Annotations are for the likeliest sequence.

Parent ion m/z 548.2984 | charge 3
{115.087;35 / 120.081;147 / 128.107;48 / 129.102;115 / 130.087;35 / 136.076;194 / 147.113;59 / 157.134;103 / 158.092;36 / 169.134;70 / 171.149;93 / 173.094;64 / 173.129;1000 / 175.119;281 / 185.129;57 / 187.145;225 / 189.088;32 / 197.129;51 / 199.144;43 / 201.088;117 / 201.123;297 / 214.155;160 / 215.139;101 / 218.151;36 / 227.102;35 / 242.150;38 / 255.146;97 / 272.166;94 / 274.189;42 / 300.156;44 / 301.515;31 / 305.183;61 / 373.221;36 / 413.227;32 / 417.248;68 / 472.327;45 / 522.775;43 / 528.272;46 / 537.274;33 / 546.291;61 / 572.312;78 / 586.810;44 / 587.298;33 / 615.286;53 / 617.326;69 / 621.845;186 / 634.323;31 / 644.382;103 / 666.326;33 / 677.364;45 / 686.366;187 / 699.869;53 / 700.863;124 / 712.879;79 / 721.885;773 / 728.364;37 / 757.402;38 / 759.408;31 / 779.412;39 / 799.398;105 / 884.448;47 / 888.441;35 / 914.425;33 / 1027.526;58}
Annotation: 157.134 (int LA-CO), 158.092 (y1-NH3), 171.149 (int VV-CO), 173.094 (int AE-CO), 173.129 (a2), 175.119 (y1), 185.129 (int LA), 187.145 (int TL-CO), 197.129 (int TL-H2O), 199.144 (int VV), 201.088 (int AE), 201.123 (b2), 215.139 (int TL), 255.146 (y2-NH3), 300.156 (int AEV), 373.221 (y3), 522.775 (y9^2), 572.312 (y10^2), 621.845 (y11^2), 644.382 (y6), 677.364 (b13-H2O^2), 686.366 (b13^2), 712.879 (y13-H2O^2), 721.885 (y13^2), 759.408 (y7), 888.441 (y8), 1027.526 (y9-NH3)
Likeliest peptide: SLAEVVREDGTLTPR (99%)
PTMs: none; Calculated mass: 1641.8686 Da; Error: +2.9 ppm; Explained intensity: 65%; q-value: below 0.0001

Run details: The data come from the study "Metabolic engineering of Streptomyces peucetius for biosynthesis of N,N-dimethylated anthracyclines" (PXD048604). The specimen is from Streptomyces peucetius subsp. caesius. enzyme=trypsin. Tandem mass spectra were obtained on Q Exactive HF by means of HCD fragmentation.